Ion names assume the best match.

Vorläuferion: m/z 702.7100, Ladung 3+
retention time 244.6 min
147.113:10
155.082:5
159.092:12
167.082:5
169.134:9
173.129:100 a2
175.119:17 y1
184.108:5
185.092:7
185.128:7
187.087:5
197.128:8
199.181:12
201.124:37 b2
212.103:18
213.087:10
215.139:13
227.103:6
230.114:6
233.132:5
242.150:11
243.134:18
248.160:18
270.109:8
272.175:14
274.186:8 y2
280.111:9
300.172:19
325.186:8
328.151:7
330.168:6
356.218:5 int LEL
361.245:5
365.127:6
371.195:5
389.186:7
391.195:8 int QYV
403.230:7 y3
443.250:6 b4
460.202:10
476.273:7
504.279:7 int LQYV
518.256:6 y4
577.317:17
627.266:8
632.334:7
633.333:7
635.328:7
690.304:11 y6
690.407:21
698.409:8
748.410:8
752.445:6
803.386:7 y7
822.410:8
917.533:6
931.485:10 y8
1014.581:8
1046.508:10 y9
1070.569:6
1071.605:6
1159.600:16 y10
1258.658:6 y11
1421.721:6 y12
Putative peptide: TVLELQYVLDKLGDDEVR selected as M+1
Confidence in the match: 90%
Other possibilities: none
Modified residues: none | Explained intensity: 39% | Bond coverage: 13 of 17 | Organism: Homo sapiens | Measured neutral mass: 2105.108 Da (M+1 peak)

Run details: This one is from Homo sapiens. Experimental condition: material: eutopic endometrial stromal cells; clinical group: control (no endometriosis); method: SILAC spike-in standard, Q Exactive LC-MS/MS. Digest: trypsin. Precursor fragmentation: HCD.